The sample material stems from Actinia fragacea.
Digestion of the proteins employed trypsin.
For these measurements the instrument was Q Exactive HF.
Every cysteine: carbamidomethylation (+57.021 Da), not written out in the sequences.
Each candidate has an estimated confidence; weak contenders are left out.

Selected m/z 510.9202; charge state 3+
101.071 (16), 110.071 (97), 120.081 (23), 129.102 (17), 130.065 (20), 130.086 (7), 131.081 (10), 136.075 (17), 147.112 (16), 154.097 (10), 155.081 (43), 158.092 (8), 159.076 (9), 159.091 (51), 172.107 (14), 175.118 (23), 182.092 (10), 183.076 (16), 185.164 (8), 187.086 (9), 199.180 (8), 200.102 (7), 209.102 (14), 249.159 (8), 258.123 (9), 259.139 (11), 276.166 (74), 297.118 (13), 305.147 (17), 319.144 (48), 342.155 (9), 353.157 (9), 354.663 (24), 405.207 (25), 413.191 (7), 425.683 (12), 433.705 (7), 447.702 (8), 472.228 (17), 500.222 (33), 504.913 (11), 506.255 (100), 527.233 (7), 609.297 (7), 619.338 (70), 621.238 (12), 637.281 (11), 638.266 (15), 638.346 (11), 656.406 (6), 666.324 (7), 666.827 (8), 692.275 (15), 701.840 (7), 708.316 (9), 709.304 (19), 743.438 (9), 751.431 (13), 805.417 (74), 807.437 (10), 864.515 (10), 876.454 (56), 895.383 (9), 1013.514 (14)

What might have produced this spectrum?
QANGFHAWLTETR
Confidence: 99%

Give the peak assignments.
- a1, 101.071
- Imm-H, 110.071
- Imm-F, 120.081
- y1-NH3, 158.092
- Imm-W, 159.091
- a2, 172.107
- y1, 175.118
- b2-H2O, 182.092
- b2-NH3, 183.076
- b2, 200.102
- HA internal, 209.102
- AW internal, 258.123
- y2-NH3, 259.139
- y2, 276.166
- b3-NH3, 297.118
- b6-H2O++, 319.144
- GFH internal, 342.155
- b4-H2O, 353.157
- b7-H2O++, 354.663
- y3, 405.207
- GFHA internal, 413.191
- b8-H2O++, 447.702
- b5-H2O, 500.222
- precursor-H2O+++, 504.913
- y4, 506.255
- y5, 619.338
- b6-H2O, 637.281
- b6-NH3, 638.266
- y11++, 666.324
- y11++ iso1, 666.827
- y12++, 701.840
- b7-H2O, 708.316
- b7-NH3, 709.304
- y6, 805.417
- y7, 876.454
- b8-NH3, 895.383
- y8, 1013.514

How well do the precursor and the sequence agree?
The computed m/z is 510.9198; the error is therefore +0.8 ppm.

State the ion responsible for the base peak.
The ion observed at m/z 506.255 is y4. It represents the last 4 residues (TETR), charge 1+.